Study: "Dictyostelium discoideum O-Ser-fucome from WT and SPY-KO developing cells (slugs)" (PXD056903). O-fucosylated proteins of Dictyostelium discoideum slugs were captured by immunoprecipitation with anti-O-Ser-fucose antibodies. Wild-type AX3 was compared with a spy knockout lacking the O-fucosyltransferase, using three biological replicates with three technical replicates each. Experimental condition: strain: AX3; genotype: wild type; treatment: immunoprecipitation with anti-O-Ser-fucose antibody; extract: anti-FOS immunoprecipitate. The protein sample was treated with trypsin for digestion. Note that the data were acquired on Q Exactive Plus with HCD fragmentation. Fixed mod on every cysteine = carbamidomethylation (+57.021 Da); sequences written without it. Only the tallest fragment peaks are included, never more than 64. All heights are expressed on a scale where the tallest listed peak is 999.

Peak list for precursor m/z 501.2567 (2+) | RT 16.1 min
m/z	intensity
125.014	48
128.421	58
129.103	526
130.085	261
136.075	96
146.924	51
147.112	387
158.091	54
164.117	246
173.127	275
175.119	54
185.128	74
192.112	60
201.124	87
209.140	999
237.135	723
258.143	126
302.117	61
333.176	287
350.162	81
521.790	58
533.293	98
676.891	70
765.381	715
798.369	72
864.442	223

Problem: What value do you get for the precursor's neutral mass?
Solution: 1000.499 Da [(m/z − 1.00728) × 2].

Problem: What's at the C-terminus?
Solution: Lysine (K).

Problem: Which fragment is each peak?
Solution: 147.11 -> y1 +K; 333.18 -> y3 +GE; 533.29 -> y5 +SL; 765.38 -> y7 +MT; 864.44 -> y8 +V; 237.14 -> b2 +HV; 129.10 -> y1-H2O; 130.09 -> y1-NH3; 258.14 -> y2-H2O; 350.16 -> b3-H2O; 209.14 -> a2; 173.13 -> SL-CO internal; 201.12 -> SL internal

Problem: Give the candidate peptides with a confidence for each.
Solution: HVMTSLGEK
Confidence: confident, 99%

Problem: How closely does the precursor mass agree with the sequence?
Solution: The error is -2.3 ppm, given a calculated m/z of 501.2579.

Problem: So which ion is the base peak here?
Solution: The ion a2 gives the peak at m/z 209.140; it corresponds to the first 2 residues (HV), charge 1+, minus CO.

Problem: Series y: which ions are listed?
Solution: y1, y3, y5, y7 and y8.